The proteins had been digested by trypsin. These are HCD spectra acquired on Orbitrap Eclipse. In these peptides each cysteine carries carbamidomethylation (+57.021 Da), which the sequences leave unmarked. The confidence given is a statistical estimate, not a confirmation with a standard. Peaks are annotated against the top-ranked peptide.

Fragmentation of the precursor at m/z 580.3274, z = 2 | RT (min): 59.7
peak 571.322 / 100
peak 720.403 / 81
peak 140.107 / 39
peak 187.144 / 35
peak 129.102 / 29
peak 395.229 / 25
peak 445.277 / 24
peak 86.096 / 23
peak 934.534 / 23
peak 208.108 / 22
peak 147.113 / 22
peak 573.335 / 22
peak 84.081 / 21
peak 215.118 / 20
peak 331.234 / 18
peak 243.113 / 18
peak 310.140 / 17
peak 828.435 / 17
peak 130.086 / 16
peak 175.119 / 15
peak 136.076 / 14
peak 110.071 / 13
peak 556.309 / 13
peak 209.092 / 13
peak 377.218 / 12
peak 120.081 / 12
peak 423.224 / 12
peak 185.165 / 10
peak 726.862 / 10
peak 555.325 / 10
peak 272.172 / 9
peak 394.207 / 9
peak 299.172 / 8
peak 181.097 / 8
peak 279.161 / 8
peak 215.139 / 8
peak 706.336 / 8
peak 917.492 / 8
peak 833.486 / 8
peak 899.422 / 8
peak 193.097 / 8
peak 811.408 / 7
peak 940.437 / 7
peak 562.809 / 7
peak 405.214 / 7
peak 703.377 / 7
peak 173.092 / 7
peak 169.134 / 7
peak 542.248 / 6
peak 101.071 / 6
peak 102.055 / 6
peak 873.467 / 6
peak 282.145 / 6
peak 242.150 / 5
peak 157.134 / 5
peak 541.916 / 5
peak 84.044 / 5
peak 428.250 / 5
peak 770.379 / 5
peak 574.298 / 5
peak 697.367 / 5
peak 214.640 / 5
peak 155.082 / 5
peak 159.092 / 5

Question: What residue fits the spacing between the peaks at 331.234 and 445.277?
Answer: The residue mass of asparagine (N) is 114.043, which matches the gap of 114.043.

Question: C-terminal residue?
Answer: K, that is, lysine.

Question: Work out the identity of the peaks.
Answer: 147.113 y1; 331.234 y2; 445.277 y3; 573.335 y4; 720.403 y5; 833.486 y6; 934.534 y7; 129.102 y1-H2O; 130.086 y1-NH3; 428.250 y3-NH3; 555.325 y4-H2O; 556.309 y4-NH3; 703.377 y5-NH3; 208.108 b2-H2O; 209.092 b2-NH3; 310.140 b3-NH3; 423.224 b4-NH3; 697.367 b6-H2O; 811.408 b7-H2O; 101.071 a1; 299.172 a3; 571.322 prec-H2O++; 187.144 int TI-CO; 215.139 int TI; 574.298 int FQNK[Propionyl]; 84.044 immonium Q-NH3; 84.081 immonium K-NH3; 86.096 immonium L/I; 120.081 immonium F

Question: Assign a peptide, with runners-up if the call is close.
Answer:
* QPTIFQNK[Propionyl]K - 0.90

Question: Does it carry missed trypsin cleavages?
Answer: The peptide contains none.

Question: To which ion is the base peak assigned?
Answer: What appears at m/z 571.322 is prec-H2O++, namely the whole peptide after loss of water.

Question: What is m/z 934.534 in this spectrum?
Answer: The signal at m/z 934.534 is annotated y7: the last 7 residues (TIFQNKK), charge 1+.

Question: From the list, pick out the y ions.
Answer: y1, y2, y3, y4, y5, y6 and y7.